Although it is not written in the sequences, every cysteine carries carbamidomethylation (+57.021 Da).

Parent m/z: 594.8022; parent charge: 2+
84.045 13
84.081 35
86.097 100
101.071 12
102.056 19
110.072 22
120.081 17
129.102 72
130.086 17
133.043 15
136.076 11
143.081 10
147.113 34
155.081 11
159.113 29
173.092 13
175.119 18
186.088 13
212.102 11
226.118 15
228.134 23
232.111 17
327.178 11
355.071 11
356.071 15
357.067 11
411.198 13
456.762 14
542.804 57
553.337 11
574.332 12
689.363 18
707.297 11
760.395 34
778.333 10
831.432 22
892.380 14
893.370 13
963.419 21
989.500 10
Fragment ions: a2+ at 101.07; y1+ at 175.12; b6-H2O+ at 411.20; y6+ at 574.33; y7+ at 689.36; y8+ at 760.40; y9+ at 831.43; y11+ at 989.50
First choice: AGAGTAADTAAVGR (0.90)
Modified residues: none; Chemical formula: C47H81N17O19; Monoisotopic mass: 1187.5895 Da; Share of listed intensity explained: 17%; Backbone bonds with an ion: 6 of 13; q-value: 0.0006; From protein: Proteasome subunit beta (GL50803_0027059, A0A644F3V4); Residues: 85-98; Precursor neutral mass: 1187.590 Da; Stretches of unproven order: A1-A3, G4-T5, T9-G13

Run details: The analysed material came from Giardia lamblia ATCC 50803. Experimental condition: material: trophozoite cells; medium: TYI-S-33; strain: WB-C6; genotype: parental, metronidazole sensitive. Proteins were subjected to digestion with trypsin. Data were collected with HCD fragmentation on Q Exactive Plus.